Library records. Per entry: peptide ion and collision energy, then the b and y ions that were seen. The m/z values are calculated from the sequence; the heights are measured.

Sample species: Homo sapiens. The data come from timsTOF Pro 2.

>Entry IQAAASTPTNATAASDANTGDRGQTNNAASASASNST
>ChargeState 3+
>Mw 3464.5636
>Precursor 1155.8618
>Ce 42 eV
|| m/z || norm. int. || annotation ||
|| 313.187 || 0.511 || b3 ||
|| 321.140 || 1.000 || y3 ||
|| 384.224 || 0.248 || b4 ||
|| 408.173 || 0.248 || y4 ||
|| 455.261 || 0.220 || b5 ||
|| 479.210 || 0.192 || y5 ||
|| 542.293 || 0.347 || b6 ||
|| 566.242 || 0.170 || y6 ||
|| 637.279 || 0.255 || y7 ||
|| 643.341 || 0.901 || b7 ||
|| 724.311 || 0.738 || y8 ||
|| 795.348 || 0.078 || y9 ||
|| 841.441 || 0.404 || b9 ||
|| 854.878 || 0.262 || y18 2+ ||
|| 866.385 || 0.298 || y10 ||
|| 905.402 || 0.688 || y19 2+ ||
|| 955.484 || 0.248 || b10 ||
|| 962.423 || 0.482 || y20 2+ ||
|| 1055.455 || 0.078 || y22 2+ ||
|| 1098.971 || 0.213 || y23 2+ ||
|| 1127.569 || 0.624 || b12 ||
|| 1134.490 || 0.340 || y24 2+ ||
|| 1136.033 || 0.284 || b24 2+ ||
|| 1170.008 || 0.553 || y25 2+ ||
|| 1220.532 || 0.326 || y26 2+ ||
|| 1243.579 || 0.596 || b26 2+ ||
|| 1256.051 || 0.184 || y27 2+ ||
|| 1269.643 || 0.426 || b14 ||
|| 1336.119 || 0.347 || b28 2+ ||
|| 1371.637 || 0.156 || b29 2+ ||
|| 1412.122 || 0.291 || y30 2+ ||
|| 1450.672 || 0.298 || b31 2+ ||
|| 1462.646 || 0.433 || y31 2+ ||
|| 1494.188 || 0.227 || b32 2+ ||
|| 1506.162 || 0.418 || y32 2+ ||
|| 1573.223 || 0.376 || b34 2+ ||
|| 1577.199 || 0.482 || y34 2+ ||

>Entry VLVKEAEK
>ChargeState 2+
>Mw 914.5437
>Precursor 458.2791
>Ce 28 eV
|| m/z || norm. int. || annotation ||
|| 213.160 || 0.132 || b2 ||
|| 276.155 || 0.140 || y2 ||
|| 312.228 || 0.102 || b3 ||
|| 347.193 || 0.168 || y3 ||
|| 440.323 || 0.114 || b4 ||
|| 476.235 || 0.154 || y4 ||
|| 569.366 || 0.110 || b5 ||
|| 604.330 || 0.516 || y5 ||
|| 640.403 || 0.204 || b6 ||
|| 703.398 || 1.000 || y6 ||
|| 769.445 || 0.168 || b7 ||
|| 816.483 || 0.314 || y7 ||

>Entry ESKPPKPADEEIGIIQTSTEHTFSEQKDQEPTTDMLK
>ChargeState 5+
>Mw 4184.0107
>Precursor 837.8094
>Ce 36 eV
|| m/z || norm. int. || annotation ||
|| 345.177 || 0.403 || b3 ||
|| 418.237 || 0.336 || b8 2+ ||
|| 475.751 || 0.563 || b9 2+ ||
|| 531.760 || 1.000 || y9 2+ ||
|| 604.793 || 0.487 || b11 2+ ||
|| 653.321 || 0.462 || y11 2+ ||
|| 661.335 || 0.664 || b12 2+ ||
|| 667.377 || 0.471 || b6 ||
|| 689.846 || 0.487 || b13 2+ ||
|| 708.360 || 0.697 || y6 ||
|| 717.351 || 0.487 || y12 2+ ||
|| 746.388 || 0.672 || b14 2+ ||
|| 802.930 || 0.244 || b15 2+ ||
|| 805.412 || 0.269 || y7 ||
|| 825.388 || 0.941 || y14 2+ ||
|| 898.922 || 0.487 || y15 2+ ||
|| 934.455 || 0.210 || y8 ||
|| 949.446 || 0.185 || y16 2+ ||
|| 950.494 || 0.370 || b9 ||
|| 1017.975 || 0.336 || y17 2+ ||
|| 1062.514 || 0.513 || y9 ||
|| 1079.537 || 0.479 || b10 ||
|| 1176.537 || 0.706 || y20 2+ ||
|| 1177.541 || 0.513 || y10 ||
|| 1208.579 || 0.101 || b11 ||
|| 1227.060 || 0.479 || y21 2+ ||
|| 1291.090 || 0.412 || y22 2+ ||
|| 1305.635 || 0.202 || y11 ||
|| 1321.663 || 0.092 || b12 ||
|| 1347.632 || 0.244 || y23 2+ ||
|| 1378.685 || 0.496 || b13 ||
|| 1404.174 || 0.445 || y24 2+ ||
|| 1433.694 || 0.177 || y12 ||

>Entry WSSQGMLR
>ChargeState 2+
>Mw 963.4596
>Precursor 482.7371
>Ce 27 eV
|| m/z || norm. int. || annotation ||
|| 274.119 || 0.141 || b2 ||
|| 288.203 || 0.201 || y2 ||
|| 361.151 || 0.083 || b3 ||
|| 419.243 || 0.174 || y3 ||
|| 476.265 || 0.650 || y4 ||
|| 489.209 || 0.176 || b4 ||
|| 604.324 || 0.435 || y5 ||
|| 691.356 || 1.000 || y6 ||
|| 778.388 || 0.808 || y7 ||

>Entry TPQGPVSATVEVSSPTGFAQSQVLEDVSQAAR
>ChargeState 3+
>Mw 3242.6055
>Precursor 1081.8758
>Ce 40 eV
|| m/z || norm. int. || annotation ||
|| 246.156 || 0.046 || y2 ||
|| 317.193 || 0.304 || y3 ||
|| 445.252 || 0.525 || y4 ||
|| 532.284 || 0.447 || y5 ||
|| 580.309 || 0.253 || b6 ||
|| 631.352 || 0.120 || y6 ||
|| 667.341 || 0.184 || b7 ||
|| 715.865 || 0.290 || y13 2+ ||
|| 738.378 || 0.401 || b8 ||
|| 746.379 || 0.650 || y7 ||
|| 751.384 || 0.263 || y14 2+ ||
|| 824.918 || 0.207 || y15 2+ ||
|| 839.426 || 0.226 || b9 ||
|| 853.429 || 0.415 || y16 2+ ||
|| 875.422 || 1.000 || y8 ||
|| 938.494 || 0.419 || b10 ||
|| 952.479 || 0.318 || y18 2+ ||
|| 988.506 || 0.498 || y9 ||
|| 995.995 || 0.442 || y19 2+ ||
|| 1039.511 || 0.240 || y20 2+ ||
|| 1067.537 || 0.456 || b11 ||
|| 1087.574 || 0.396 || y10 ||
|| 1089.045 || 0.184 || y21 2+ ||
|| 1153.567 || 0.309 || y22 2+ ||
|| 1166.605 || 0.336 || b12 ||
|| 1215.633 || 0.051 || y11 ||
|| 1253.625 || 0.051 || y24 2+ ||
|| 1253.637 || 0.111 || b13 ||
|| 1302.665 || 0.101 || y12 ||
|| 1340.669 || 0.277 || b14 ||
|| 1430.720 || 0.124 || y28 2+ ||
|| 1430.723 || 0.166 || y13 ||
|| 1501.760 || 0.106 || y14 ||

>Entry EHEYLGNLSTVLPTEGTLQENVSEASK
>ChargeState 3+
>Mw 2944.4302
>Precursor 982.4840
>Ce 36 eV
|| m/z || norm. int. || annotation ||
|| 234.145 || 0.173 || y2 ||
|| 305.182 || 0.226 || y3 ||
|| 434.225 || 0.391 || y4 ||
|| 478.727 || 0.480 || b8 2+ ||
|| 496.238 || 0.254 || y9 2+ ||
|| 521.257 || 0.367 || y5 ||
|| 552.780 || 0.306 || y10 2+ ||
|| 559.215 || 0.246 || b4 ||
|| 572.767 || 0.206 || b10 2+ ||
|| 620.325 || 0.161 || y6 ||
|| 622.301 || 0.577 || b11 2+ ||
|| 631.815 || 0.230 || y12 2+ ||
|| 672.299 || 0.198 || b5 ||
|| 678.843 || 1.000 || b12 2+ ||
|| 696.336 || 0.407 || y13 2+ ||
|| 727.370 || 0.319 || b13 2+ ||
|| 729.320 || 0.194 || b6 ||
|| 734.368 || 0.294 || y7 ||
|| 777.894 || 0.121 || b14 2+ ||
|| 795.386 || 0.593 || y15 2+ ||
|| 842.415 || 0.436 || b15 2+ ||
|| 843.363 || 0.194 || b7 ||
|| 851.928 || 0.939 || y16 2+ ||
|| 863.411 || 0.496 || y8 ||
|| 870.926 || 0.234 || b16 2+ ||
|| 901.463 || 0.230 || y17 2+ ||
|| 921.449 || 0.194 || b17 2+ ||
|| 951.986 || 0.206 || y18 2+ ||
|| 956.447 || 0.044 || b8 ||
|| 977.991 || 0.436 || b18 2+ ||
|| 991.469 || 0.427 || y9 ||
|| 995.502 || 0.194 || y19 2+ ||
|| 1042.021 || 0.544 || b19 2+ ||
|| 1043.479 || 0.403 || b9 ||
|| 1104.553 || 0.278 || y10 ||
|| 1106.542 || 0.181 || b20 2+ ||
|| 1144.527 || 0.173 || b10 ||
|| 1163.563 || 0.185 || b21 2+ ||
|| 1205.601 || 0.044 || y11 ||
|| 1213.098 || 0.226 || b22 2+ ||
|| 1243.595 || 0.242 || b11 ||
|| 1262.622 || 0.185 || y12 ||
|| 1321.135 || 0.153 || b24 2+ ||
|| 1340.172 || 0.133 || y25 2+ ||
|| 1356.654 || 0.254 || b25 2+ ||
|| 1356.679 || 0.214 || b12 ||
|| 1391.665 || 0.040 || y13 ||
|| 1400.170 || 0.181 || b26 2+ ||
|| 1492.713 || 0.040 || y14 ||
|| 1589.765 || 0.222 || y15 ||

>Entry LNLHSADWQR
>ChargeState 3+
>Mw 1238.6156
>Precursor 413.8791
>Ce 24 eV
|| m/z || norm. int. || annotation ||
|| 450.210 || 0.446 || y7 2+ ||
|| 478.277 || 0.388 || b4 ||
|| 489.257 || 0.518 || y3 ||
|| 506.752 || 0.094 || y8 2+ ||
|| 563.773 || 0.885 || y9 2+ ||
|| 604.284 || 0.425 || y4 ||
|| 636.346 || 0.266 || b6 ||
|| 675.321 || 0.482 || y5 ||
|| 751.373 || 0.388 || b7 ||
|| 762.353 || 1.000 || y6 ||
|| 899.412 || 0.417 || y7 ||

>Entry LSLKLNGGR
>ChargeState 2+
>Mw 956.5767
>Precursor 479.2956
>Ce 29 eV
|| m/z || norm. int. || annotation ||
|| 289.162 || 0.374 || y3 ||
|| 403.205 || 0.561 || y4 ||
|| 442.302 || 0.342 || b4 ||
|| 516.289 || 1.000 || y5 ||
|| 555.386 || 0.219 || b5 ||
|| 644.384 || 0.508 || y6 ||
|| 757.468 || 0.378 || y7 ||
|| 844.500 || 0.565 || y8 ||

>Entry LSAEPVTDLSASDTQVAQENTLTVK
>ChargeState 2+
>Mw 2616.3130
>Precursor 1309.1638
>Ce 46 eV
|| m/z || norm. int. || annotation ||
|| 347.229 || 1.000 || y3 ||
|| 597.324 || 0.859 || b6 ||
|| 813.399 || 0.391 || b8 ||
|| 926.483 || 0.766 || b9 ||
|| 932.505 || 0.766 || y8 ||
|| 1013.515 || 0.328 || b10 ||
|| 1102.610 || 0.188 || y10 ||
|| 1604.813 || 0.703 || y15 ||

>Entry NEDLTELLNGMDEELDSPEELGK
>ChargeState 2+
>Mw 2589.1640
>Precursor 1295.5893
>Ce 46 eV
|| m/z || norm. int. || annotation ||
|| 672.356 || 1.000 || y6 ||
|| 702.294 || 0.207 || b6 ||
|| 759.388 || 0.421 || y7 ||
|| 874.415 || 0.198 || y8 ||
|| 928.462 || 0.355 || b8 ||
|| 987.499 || 0.248 || y9 ||
|| 1042.505 || 0.322 || b9 ||
|| 1099.527 || 0.339 || b10 ||
|| 1360.611 || 0.190 || y12 ||

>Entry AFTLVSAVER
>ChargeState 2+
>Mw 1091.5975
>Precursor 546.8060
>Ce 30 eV
|| m/z || norm. int. || annotation ||
|| 219.113 || 0.275 || b2 ||
|| 304.162 || 0.115 || y2 ||
|| 320.160 || 0.359 || b3 ||
|| 403.230 || 0.217 || y3 ||
|| 433.245 || 0.075 || b4 ||
|| 474.267 || 0.410 || y4 ||
|| 532.313 || 0.108 || b5 ||
|| 561.299 || 1.000 || y5 ||
|| 619.345 || 0.305 || b6 ||
|| 660.367 || 0.783 || y6 ||
|| 773.452 || 0.546 || y7 ||
|| 874.499 || 0.614 || y8 ||
|| 1021.568 || 0.153 || y9 ||